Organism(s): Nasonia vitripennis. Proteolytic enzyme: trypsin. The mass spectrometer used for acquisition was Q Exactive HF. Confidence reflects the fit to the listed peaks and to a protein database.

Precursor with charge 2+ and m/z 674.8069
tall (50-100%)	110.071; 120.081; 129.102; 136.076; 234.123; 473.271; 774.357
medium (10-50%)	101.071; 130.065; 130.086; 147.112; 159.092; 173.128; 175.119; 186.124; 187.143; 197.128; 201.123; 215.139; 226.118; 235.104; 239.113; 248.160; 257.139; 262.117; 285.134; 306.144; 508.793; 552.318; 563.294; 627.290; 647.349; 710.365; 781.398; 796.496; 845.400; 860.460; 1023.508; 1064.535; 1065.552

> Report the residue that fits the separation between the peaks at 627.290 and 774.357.
The gap equals 147.067 and corresponds to phenylalanine (F), which has a residue mass of 147.068.

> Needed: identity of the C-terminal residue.
The residue is arginine (R).

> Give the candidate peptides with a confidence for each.
NFNQAFGFM[+15.9949]TR
Confidence: very strong, 99%

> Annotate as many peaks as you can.
imm Q = 101.071; imm F = 120.081; y1 = 175.119; a2 = 234.123; b2 = 262.117; y5-CH4SO = 563.294; y5 = 627.290; y6-CH4SO = 710.365; y6 = 774.357; y7-CH4SO = 781.398; y7 = 845.400

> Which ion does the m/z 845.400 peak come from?
The signal at m/z 845.400 corresponds to y7, namely the last 7 residues (AFGFMTR), charge 1+.

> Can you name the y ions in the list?
y1, y5, y6 and y7.

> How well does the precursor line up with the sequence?
By calculation the m/z is 674.8088, which means an error of -2.8 ppm.